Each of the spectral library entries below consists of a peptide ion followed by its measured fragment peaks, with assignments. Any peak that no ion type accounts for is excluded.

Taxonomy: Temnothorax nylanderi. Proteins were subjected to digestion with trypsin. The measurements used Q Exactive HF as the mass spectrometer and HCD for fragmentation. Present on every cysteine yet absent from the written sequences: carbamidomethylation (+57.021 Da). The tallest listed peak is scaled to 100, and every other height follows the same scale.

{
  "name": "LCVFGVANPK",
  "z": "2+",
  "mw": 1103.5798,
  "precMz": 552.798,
  "peakList": {"120.081": [100.0, "imm(F)"], "129.102": [50.6, "y1-H2O"], "130.087": [23.2, "y1-NH3"], "133.044": [10.5, "imm(C(cam))"], "147.114": [46.3, "y1"], "226.154": [12.0, "y2-H2O"], "244.166": [59.6, "y2"], "246.128": [21.9, "a2"], "274.123": [98.1, "b2"], "304.167": [22.1, "int VFG"], "341.177": [15.6, "y3-NH3"], "358.208": [29.2, "y3"], "412.222": [17.4, "y4-NH3"], "429.248": [30.4, "y4"], "585.334": [39.8, "y6"], "715.377": [13.5, "y7-NH3"], "732.406": [85.1, "y7"], "831.471": [64.6, "y8"]}
}
How sure: 0.99